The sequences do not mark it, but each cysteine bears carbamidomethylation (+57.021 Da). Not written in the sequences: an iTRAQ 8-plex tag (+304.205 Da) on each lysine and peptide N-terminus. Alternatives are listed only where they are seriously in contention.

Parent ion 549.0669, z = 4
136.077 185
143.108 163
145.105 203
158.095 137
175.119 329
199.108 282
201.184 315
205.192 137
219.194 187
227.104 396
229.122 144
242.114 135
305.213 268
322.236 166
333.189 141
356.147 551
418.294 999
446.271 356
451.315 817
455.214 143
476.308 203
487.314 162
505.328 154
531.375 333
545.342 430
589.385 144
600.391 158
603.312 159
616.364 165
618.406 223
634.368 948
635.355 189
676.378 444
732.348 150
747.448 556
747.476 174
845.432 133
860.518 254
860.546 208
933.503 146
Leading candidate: LSELLPEEVEAEVK, 90%
Chemical formula: C84[13C]14H165N21[15N]2O32
Calculated monoisotopic mass: 2192.2401 Da
Error: -0.7 ppm
Explained intensity: 39%
Organism: Felis catus
Measured neutral mass: 2192.238 Da
Stretches of unproven order: P6-V13
Marked peaks: y(1) = 451.315; b(1) = 418.294; b(2) = 505.328; b(3) = 634.368; b(4) = 747.448; b(5) = 860.546; b(2)-H2O = 487.314; b(3)-H2O = 616.364; int. PEEV = 455.214; cleaved tag = 305.213

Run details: The material is from Felis catus. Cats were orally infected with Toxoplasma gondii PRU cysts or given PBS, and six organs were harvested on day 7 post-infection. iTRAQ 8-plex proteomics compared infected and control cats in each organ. Sample conditions: time: 7 days post-infection. The proteins had been digested by trypsin. Which instrument? TripleTOF 5600.